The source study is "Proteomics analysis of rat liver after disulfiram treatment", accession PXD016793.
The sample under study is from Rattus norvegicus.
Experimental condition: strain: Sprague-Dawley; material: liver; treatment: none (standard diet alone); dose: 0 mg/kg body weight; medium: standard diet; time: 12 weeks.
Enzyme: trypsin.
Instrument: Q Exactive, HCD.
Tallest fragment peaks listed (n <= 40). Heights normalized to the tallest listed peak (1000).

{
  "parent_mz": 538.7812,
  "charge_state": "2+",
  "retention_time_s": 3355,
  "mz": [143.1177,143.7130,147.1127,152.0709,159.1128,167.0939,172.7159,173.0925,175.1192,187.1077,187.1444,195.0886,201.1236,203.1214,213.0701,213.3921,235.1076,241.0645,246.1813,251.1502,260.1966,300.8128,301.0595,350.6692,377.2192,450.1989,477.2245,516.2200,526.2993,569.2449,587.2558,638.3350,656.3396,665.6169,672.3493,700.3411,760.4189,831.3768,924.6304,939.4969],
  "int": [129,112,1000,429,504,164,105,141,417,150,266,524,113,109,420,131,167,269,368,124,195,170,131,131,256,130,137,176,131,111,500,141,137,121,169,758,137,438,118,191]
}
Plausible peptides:
#1 HGSYAAIMVK, almost certain
Modified residues: none
Monoisotopic mass: 1075.5485 Da
Mass error: -0.6 ppm
Intensity explained: 49%
Bond coverage: 7 of 9
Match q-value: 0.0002
Source protein: Poly [ADP-ribose] polymerase (Parp14, F1LZ05)
Position in protein: 618-627
Precursor neutral mass: 1075.548 Da
Order taken from the database: S3-A5
Ion assignments:
- 147.1127: y1
- 246.1813: y2
- 377.2192: y3
- 939.4969: y9
- 195.0886: b2
- 516.2200: b5
- 587.2558: b6
- 700.3411: b7
- 831.3768: b8
- 569.2449: b6-H2O
- 167.0939: a2
- 672.3493: a7
- 235.1076: YA internal